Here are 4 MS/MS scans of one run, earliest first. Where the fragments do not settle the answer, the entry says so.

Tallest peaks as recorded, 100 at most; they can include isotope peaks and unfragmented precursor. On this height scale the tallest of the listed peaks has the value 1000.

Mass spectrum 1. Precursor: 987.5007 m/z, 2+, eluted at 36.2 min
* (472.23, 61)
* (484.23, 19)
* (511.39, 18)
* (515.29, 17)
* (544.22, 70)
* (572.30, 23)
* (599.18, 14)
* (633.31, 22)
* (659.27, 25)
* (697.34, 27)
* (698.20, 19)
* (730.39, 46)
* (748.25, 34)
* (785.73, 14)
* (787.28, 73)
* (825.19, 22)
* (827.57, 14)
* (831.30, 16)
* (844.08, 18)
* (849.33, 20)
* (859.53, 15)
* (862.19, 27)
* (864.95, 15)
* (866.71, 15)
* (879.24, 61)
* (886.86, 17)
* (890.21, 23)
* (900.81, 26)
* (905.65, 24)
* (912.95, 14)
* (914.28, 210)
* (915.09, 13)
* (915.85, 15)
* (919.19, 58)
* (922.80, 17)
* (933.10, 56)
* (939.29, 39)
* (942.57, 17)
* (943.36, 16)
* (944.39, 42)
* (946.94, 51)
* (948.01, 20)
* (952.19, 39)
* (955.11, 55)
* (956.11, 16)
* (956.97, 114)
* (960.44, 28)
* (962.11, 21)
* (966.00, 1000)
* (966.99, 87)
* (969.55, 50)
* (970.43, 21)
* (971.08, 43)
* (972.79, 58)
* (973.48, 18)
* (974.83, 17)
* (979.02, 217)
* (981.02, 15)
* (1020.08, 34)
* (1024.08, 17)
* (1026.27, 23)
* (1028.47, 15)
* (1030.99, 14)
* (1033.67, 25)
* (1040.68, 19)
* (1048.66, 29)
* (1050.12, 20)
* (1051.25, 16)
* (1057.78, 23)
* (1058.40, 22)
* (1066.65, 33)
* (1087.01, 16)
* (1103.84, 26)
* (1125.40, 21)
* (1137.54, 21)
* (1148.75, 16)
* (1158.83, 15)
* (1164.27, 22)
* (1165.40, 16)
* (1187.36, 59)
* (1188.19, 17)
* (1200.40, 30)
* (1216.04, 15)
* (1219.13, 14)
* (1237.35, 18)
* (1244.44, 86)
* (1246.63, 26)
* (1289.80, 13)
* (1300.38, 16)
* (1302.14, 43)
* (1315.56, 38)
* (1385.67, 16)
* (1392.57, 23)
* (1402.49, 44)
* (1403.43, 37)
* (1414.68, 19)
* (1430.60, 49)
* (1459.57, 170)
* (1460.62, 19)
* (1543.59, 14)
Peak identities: y6 at 572.30; y7 +S at 659.27; y9 +GA at 787.28; y10^2 +R at 472.23; y12^2 +GS at 544.22; y13 +P(ox) at 1200.40; b8 at 944.39; b10 +SR at 1187.36; b11 +G at 1244.44; b12 +A at 1315.56; b13 +S at 1402.49; b14 +G at 1459.57; a5 at 633.31; b10 13C at 1188.19; b13 13C at 1403.43; b14 13C at 1460.62
Candidate peptides:
1. (tmt)-AGVM(ox)GP(ox)P(ox)GSRGASGP(ox)AGVR (65%)

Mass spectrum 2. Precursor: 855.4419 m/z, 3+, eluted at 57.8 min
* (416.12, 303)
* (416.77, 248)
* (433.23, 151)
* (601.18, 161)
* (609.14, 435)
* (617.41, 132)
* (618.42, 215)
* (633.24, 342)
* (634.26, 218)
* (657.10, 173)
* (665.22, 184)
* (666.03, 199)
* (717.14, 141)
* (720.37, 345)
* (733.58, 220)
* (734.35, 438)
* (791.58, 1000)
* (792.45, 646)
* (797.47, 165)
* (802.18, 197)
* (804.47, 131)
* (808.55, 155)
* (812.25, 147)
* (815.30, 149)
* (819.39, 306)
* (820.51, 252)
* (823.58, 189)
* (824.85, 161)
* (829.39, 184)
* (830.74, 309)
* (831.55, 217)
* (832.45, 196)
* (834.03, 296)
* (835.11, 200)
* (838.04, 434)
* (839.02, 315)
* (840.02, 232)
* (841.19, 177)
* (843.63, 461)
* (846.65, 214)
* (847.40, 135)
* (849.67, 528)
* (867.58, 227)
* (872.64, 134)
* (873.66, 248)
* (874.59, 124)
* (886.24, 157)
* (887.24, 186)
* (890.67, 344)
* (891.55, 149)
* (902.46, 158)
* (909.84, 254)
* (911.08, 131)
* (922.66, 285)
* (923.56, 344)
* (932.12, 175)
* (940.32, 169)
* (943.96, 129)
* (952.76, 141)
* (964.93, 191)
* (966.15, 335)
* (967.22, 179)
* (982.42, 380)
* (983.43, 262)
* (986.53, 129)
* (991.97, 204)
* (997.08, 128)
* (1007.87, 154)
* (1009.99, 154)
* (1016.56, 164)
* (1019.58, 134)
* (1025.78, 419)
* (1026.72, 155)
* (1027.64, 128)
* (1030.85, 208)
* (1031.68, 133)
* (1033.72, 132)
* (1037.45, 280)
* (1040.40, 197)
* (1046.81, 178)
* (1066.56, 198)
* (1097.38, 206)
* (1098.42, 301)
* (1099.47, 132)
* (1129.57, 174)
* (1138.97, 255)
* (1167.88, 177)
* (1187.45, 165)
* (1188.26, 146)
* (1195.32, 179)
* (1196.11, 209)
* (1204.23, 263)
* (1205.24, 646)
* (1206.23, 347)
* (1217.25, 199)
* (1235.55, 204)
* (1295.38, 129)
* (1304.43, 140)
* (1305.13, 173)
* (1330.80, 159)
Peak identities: y5 at 633.24; y6 +S at 720.37; y7 +V at 819.39; y8 +Y at 982.42; y9 +D at 1097.38; b3^2 +(tmt)-K(tmt)ED at 416.12; b7 at 1129.57; b10^2 +SLH at 734.35; b11^2 +D at 791.58; b13^2 +YV at 922.66; b14^2 +S at 966.15; b18^2 at 1195.32; y8 13C at 983.43
Candidate peptides:
1. (tmt)-K(tmt)EDLAGGSLHDYVSNTENR via the M+1 peak (80%)
2. (tmt)-K(tmt)EDLAGGSLHDYVSNTEN(deam)R (10%)
3. (tmt)-K(tmt)EDLAGGSLHDYVSN(deam)TENR (5%)
Either deamidation, or the instrument picked a heavier isotope.

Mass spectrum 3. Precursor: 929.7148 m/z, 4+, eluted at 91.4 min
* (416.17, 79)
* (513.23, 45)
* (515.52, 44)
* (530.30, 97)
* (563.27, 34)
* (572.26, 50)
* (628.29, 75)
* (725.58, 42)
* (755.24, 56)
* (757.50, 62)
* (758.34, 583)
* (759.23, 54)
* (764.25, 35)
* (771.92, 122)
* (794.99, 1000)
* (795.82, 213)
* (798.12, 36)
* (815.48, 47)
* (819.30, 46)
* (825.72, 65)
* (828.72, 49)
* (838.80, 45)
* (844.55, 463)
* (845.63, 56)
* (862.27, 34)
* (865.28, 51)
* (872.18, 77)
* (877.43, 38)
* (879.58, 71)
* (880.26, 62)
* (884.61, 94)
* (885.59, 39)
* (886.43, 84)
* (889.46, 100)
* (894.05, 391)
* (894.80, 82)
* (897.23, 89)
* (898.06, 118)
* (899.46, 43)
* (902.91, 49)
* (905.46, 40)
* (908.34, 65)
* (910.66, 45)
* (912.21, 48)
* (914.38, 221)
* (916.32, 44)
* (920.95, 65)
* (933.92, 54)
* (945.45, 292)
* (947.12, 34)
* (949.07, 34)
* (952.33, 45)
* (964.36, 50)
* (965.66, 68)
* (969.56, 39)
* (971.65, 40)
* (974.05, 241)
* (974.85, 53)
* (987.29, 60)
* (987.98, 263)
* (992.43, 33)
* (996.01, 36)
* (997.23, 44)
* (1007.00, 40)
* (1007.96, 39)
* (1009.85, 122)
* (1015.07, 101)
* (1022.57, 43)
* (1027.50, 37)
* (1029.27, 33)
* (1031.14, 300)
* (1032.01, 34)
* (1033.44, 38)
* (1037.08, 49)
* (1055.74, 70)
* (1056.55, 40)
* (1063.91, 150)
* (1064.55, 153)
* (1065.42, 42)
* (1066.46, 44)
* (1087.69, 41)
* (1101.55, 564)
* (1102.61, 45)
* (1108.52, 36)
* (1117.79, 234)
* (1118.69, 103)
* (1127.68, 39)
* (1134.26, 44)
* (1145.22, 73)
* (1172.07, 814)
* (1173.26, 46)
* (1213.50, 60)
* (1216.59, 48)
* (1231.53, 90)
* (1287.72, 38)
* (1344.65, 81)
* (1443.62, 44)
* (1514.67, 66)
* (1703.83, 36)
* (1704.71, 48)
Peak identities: y2 +HK(tmt) at 513.23; y5 +VTW at 899.46; y12^2 at 794.99; y13^2 +V at 844.55; y14^2 +V at 894.05; y15^2 +C(cam) at 974.05; y16^2 +N at 1031.14; y17^2 +L at 1087.69; y18^2 +D at 1145.22; b12 at 1213.50; b15^2 +TLD at 771.92; b19^2 at 1015.07; b20^2 +V at 1064.55; b11-H2O at 1066.46; b26^3 or y22^3 at 897.23
Candidate peptides:
1. IESSSSHVAEGETLDLNC(cam)VVPGQAHAQVTWHK(tmt) (90%)
Modified residues: carbamidomethylation on C18 and a TMT 6/10/11-plex tag on K32 | Chemical formula: C157[13C]4H252N45[15N]O53S | Cleavages seen: 10 of 31

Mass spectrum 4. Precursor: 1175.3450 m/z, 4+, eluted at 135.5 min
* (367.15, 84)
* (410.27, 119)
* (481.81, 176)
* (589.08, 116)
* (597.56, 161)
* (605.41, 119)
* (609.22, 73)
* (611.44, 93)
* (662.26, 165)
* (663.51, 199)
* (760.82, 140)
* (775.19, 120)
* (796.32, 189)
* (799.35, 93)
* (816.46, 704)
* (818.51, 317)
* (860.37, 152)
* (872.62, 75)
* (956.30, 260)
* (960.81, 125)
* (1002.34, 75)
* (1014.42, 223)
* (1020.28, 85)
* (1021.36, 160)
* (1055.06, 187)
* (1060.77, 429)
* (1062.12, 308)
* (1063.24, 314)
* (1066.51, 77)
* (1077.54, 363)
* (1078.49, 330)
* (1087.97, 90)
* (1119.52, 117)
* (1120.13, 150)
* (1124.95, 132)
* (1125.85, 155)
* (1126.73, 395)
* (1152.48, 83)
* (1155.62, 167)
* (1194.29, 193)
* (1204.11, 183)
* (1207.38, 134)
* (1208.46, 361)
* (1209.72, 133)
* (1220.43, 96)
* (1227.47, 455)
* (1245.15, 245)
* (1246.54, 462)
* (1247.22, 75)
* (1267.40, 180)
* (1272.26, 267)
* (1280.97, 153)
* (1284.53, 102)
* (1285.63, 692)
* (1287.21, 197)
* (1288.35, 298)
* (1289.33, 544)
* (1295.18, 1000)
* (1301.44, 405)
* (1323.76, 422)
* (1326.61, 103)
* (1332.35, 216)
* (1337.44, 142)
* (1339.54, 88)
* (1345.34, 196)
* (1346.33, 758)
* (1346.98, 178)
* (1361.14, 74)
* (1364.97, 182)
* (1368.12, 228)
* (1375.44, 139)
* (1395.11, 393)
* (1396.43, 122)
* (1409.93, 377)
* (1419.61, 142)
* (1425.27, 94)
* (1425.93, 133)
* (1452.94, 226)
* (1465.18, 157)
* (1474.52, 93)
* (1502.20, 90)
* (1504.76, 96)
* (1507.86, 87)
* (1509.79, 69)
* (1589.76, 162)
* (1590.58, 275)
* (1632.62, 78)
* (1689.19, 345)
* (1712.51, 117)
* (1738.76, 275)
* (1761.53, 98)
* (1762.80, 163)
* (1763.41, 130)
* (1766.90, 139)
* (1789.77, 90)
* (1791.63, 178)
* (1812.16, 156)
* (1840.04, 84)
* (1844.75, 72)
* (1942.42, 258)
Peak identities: y5 at 816.46; y8 +GGF at 1077.54; y10 +FV at 1323.76; y18^2 at 1062.12; y24^2 at 1346.33; b1 +(tmt)-H at 367.15; b8^2 at 597.56; b15^2 at 960.81; b20^2 at 1194.29; b22^2 +ST at 1288.35; b28^2 at 1589.76; b30^3 +PV at 1125.85; b31^2 +F at 1761.53; y5-NH3 at 799.35; y7-H2O at 1002.34
Candidate peptides:
1. (tmt)-HRIELTVDGNQVEAQSPN(deam)PASTSADTNDPVFVGGFPDDLK(tmt) via the M+1 peak (35%)
2. (tmt)-HRIELTVDGNQVEAQSPNPASTSADTNDPVFVGGFPDDLK(tmt) via the M+2 peak (25%)
3. (tmt)-HRIELTVDGNQVEAQ(deam)SPNPASTSADTNDPVFVGGFPDDLK(tmt) via the M+1 peak (10%)
4. (tmt)-HRIELTVDGN(deam)QVEAQSPNPASTSADTNDPVFVGGFPDDLK(tmt) via the M+1 peak (10%)
Either deamidation, or the instrument picked a heavier isotope.

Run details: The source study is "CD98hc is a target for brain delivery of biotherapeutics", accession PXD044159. The analysed material came from Homo sapiens. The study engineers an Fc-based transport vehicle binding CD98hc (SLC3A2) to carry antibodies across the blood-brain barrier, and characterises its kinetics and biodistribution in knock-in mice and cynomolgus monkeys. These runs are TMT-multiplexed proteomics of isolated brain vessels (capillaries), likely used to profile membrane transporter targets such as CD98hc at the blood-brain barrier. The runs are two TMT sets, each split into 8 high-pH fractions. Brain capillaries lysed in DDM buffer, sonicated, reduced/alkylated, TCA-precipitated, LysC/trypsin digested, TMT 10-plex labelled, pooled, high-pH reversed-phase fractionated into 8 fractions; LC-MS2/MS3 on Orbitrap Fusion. The protease used was trypsin. Instrument: Orbitrap Fusion, CID. Expect fragment mass errors of up to 0.5 m/z.